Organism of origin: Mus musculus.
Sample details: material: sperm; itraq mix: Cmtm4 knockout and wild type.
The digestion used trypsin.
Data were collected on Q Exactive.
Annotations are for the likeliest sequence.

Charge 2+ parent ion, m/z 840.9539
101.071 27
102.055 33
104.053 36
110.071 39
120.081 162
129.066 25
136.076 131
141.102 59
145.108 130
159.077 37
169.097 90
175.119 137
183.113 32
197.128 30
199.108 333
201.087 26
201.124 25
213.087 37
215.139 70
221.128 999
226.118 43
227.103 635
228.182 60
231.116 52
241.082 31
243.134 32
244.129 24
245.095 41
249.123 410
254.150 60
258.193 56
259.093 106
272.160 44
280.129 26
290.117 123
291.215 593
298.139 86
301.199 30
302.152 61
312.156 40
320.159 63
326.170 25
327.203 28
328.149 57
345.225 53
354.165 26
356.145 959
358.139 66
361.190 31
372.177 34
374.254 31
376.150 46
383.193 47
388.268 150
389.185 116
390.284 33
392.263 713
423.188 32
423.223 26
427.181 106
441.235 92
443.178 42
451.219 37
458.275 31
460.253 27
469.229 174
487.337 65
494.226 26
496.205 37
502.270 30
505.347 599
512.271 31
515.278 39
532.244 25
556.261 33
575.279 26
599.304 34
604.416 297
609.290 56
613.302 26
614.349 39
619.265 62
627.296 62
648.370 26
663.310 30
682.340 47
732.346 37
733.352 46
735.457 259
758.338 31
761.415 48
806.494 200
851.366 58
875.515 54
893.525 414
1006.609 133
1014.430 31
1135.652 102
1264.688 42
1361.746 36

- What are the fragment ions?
  imm(E) 102.055; imm(M) 104.053; imm(F) 120.081; internal-AP-CO 141.102; tag ion 145.108; internal-SA 159.077; internal-AP 169.097; internal-IS-H2O 183.113; internal-LT-H2O 197.128; internal-PE-CO 199.108; internal-IS 201.124; internal-LT 215.139; a2 221.128; internal-PE 227.103; b2-H2O 231.116; internal-EE-H2O 241.082; internal-EI 243.134; b2 249.123; internal-ISA-H2O 254.150; internal-EE 259.093; internal-ISA 272.160; internal-APE-H2O 280.129; internal-SAM 290.117; y1 291.215; internal-APE 298.139; b3-H2O 302.152; b3 320.159; internal-EEI-H2O 354.165; internal-PEE 356.145; internal-EEI 372.177; y2-H2O 374.254; internal-SAMV 389.185; y2 392.263; internal-APEE 427.181; internal-PEEI 469.229; y3-H2O 487.337; y3 505.347; internal-PEEIS 556.261; y4 604.416; internal-PEEISA 627.296; y5 735.457; y6 806.494; y7-H2O 875.515; y7 893.525; y8 1006.609; y9 1135.652; y10 1264.688; y11 1361.746

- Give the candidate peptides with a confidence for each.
  1. TFAPEEISAMVLTK(itraq4) (almost certain, 99%)

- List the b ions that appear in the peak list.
  b2 and b3.

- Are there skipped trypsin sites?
  Count: 0.

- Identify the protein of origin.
  Endoplasmic reticulum chaperone BiP (Hspa5, P20029), residues 140 to 153.